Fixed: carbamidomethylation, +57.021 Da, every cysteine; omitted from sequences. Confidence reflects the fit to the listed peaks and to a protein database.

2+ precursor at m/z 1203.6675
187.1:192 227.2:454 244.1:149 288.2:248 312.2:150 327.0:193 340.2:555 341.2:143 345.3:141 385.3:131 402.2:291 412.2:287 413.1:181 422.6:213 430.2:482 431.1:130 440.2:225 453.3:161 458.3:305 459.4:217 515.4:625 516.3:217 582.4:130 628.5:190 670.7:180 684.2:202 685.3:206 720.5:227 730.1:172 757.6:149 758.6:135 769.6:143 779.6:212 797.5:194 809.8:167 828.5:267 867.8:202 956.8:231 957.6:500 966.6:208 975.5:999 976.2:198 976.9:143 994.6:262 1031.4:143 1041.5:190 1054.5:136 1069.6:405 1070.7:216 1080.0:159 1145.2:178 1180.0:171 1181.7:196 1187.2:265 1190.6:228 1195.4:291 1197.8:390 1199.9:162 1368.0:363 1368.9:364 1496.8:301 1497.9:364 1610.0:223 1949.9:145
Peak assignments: {"402.2": "y3", "515.4": "y4", "628.5": "y5", "757.6": "y6", "828.5": "y7", "956.8": "y8", "1069.6": "y9", "1197.8": "y10", "1368.0": "y12", "1496.8": "y13", "1610.0": "y14", "975.5": "y17++", "345.3": "b4", "458.3": "b5", "684.2": "b7", "797.5": "b8", "385.3": "y3-NH3", "327.0": "b4-H2O", "440.2": "b5-H2O", "779.6": "b8-H2O", "430.2": "a5", "769.6": "a8", "1181.7": "a12", "288.2": "b3 or y2", "516.3": "y4 13C", "1070.7": "y9 13C", "1368.9": "y12 13C"}
Top hit: TGEGLPELLEGLQLQAEILNLR [99%]
PTMs: none; Molecular formula: C106H180N28O35; Precursor error: +1.6 ppm; Matched intensity: 50%; Bond coverage: 14 of 21; Protein match: Translation initiation factor IF-2 (infB, A0A2N9AQR3); Protein positions: 634-655; Protein's organism: Methylorubrum extorquens; Observed mass: 2405.320 Da

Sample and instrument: The biological source of the sample is Methylorubrum extorquens PA1. Conditions of this sample: strain: PA1; material: bacterial cells. Cleaved with trypsin. The instrument was Orbitrap Fusion, and the fragmentation method was HCD. Expect fragment mass errors of up to 0.5 m/z.